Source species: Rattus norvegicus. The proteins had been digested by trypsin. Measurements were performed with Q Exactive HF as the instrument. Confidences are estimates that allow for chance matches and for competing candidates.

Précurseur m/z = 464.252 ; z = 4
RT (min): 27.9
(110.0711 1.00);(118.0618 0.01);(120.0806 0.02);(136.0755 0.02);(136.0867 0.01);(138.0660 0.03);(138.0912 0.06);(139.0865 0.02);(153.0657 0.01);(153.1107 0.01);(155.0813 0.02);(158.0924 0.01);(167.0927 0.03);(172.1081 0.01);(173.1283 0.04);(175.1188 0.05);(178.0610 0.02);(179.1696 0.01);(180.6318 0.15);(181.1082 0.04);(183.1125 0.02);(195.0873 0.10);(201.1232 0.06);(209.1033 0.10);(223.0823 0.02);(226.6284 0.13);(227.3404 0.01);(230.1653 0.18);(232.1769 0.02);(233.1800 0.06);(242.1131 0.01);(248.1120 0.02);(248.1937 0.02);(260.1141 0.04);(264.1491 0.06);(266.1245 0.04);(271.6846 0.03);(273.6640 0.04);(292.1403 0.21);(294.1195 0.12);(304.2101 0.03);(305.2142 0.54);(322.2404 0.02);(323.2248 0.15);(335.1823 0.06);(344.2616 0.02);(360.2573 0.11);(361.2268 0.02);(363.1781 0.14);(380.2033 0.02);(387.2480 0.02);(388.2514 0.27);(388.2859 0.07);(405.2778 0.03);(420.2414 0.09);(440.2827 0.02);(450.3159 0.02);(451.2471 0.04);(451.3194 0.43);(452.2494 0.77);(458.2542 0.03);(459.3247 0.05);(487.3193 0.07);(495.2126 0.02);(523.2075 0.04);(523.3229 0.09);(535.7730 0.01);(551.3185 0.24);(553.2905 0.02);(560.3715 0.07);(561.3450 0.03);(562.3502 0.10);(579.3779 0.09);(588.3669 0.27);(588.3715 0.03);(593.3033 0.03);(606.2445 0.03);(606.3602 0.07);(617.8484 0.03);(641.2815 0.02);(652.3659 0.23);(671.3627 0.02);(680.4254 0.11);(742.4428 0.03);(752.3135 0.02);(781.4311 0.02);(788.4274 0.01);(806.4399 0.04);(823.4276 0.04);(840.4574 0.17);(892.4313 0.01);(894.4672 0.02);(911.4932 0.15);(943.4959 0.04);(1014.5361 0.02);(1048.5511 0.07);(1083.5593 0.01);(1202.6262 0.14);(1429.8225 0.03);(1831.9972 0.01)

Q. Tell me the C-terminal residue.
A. K, that is, lysine.

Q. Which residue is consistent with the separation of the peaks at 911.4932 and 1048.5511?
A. The step is 137.0579; histidine (H) has residue mass 137.0589 and matches it.

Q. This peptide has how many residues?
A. It contains 11 residues.

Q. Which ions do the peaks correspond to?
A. 451.32 y1 +K[+304.2071], 579.38 y2 +Q, 680.43 y3 +T, 840.46 y4 +C[+57.0215], 911.49 y5 +A, 1048.55 y6 +H, 553.29 y7++ +G, 1202.63 y8 +P, 452.25 b1 +[+304.2071]-M[+15.9949], 551.32 b2 +V, 652.37 b3 +T, 806.44 b5 +PG, 943.50 b6 +H, 1014.54 b7 +A, 562.35 y2-NH3, 823.43 y4-NH3, 894.47 y5-NH3, 593.30 y8-NH3++, 487.32 b2-CH4SO, 588.37 b3-CH4SO, 742.44 b5-CH4SO, 788.43 b5-H2O, 523.32 a2, 155.08 internal PG, 167.09 internal GH-CO, 173.13 internal VT-CO, 181.11 internal HA-CO, 183.11 internal VT-H2O, 195.09 internal GH, 201.12 internal VT, 209.10 internal HA, 266.12 internal GHA, 292.14 internal PGH, 363.18 internal PGHA, 523.21 internal PGHAC[+57.0215], 110.07 imm. H, 305.21 cleaved tag

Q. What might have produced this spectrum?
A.
1) [+304.2071]-M[+15.9949]VTPGHAC[+57.0215]TQK[+304.2071], 99%

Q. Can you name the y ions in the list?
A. y1, y2, y3, y4, y5, y6, y7 and y8.

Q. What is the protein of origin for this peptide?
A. Fructose-bisphosphate aldolase A (Aldoa, P05065), residues 233 to 243; the same sequence is also encoded elsewhere (other genes: 1).

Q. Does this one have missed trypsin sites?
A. There are none.